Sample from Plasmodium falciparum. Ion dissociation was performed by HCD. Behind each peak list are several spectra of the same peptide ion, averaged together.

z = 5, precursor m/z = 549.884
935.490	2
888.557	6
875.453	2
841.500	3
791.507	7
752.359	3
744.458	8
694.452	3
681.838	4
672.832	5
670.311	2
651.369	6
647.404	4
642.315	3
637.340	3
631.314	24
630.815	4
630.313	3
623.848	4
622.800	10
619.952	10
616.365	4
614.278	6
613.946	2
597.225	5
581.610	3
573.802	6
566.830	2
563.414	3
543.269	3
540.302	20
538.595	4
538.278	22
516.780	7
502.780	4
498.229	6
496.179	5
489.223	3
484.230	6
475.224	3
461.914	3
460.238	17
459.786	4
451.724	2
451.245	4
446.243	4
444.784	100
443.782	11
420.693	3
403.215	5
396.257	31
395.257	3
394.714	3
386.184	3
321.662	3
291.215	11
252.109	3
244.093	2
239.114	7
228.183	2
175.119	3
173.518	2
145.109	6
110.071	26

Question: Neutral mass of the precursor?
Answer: With 1.00728 as the proton mass, (m/z − 1.00728) × 5 = 2744.384 Da.

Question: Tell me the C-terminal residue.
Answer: K (lysine).

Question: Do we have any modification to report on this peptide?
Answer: Yes, report an iTRAQ 4-plex tag on the N-terminus, carbamidomethylation on C1, an iTRAQ 4-plex tag on K2, an iTRAQ 4-plex tag on K17 and an iTRAQ 4-plex tag on K18.

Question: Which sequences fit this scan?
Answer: [iTRAQ4plex]-C[Carbamidomethyl]K[iTRAQ4plex]NNNLNDTHNEDPPMK[iTRAQ4plex]K[iTRAQ4plex]
Est. probability: 0.99

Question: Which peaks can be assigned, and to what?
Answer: 291.215 y1+, 563.414 y2+, 694.452 y3+, 791.507 y4+, 396.257 y4++, 888.557 y5+, 444.784 y5++, 461.914 y9+++, 403.215 b4++, 460.238 b5++, 516.780 b6++, 573.802 b7++, 631.314 b8++, 681.838 b9++, 538.595 b11+++, 581.610 b12+++, 619.952 b13+++, 451.724 b5-NH3++, 622.800 b8-NH3++, 672.832 b9-H2O++, 239.114 int. TH, 244.093 int. NE, 252.109 int. HN, 496.179 int. HNED, 110.071 imm. H, 145.109 cleaved tag

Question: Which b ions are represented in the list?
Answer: b4, b5, b6, b7, b8, b9, b11, b12 and b13.

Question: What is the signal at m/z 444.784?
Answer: The ion observed at m/z 444.784 is y5++. It represents the last 5 residues (PPMKK), charge 2+.

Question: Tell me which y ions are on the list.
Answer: y1, y2, y3, y4, y5 and y9.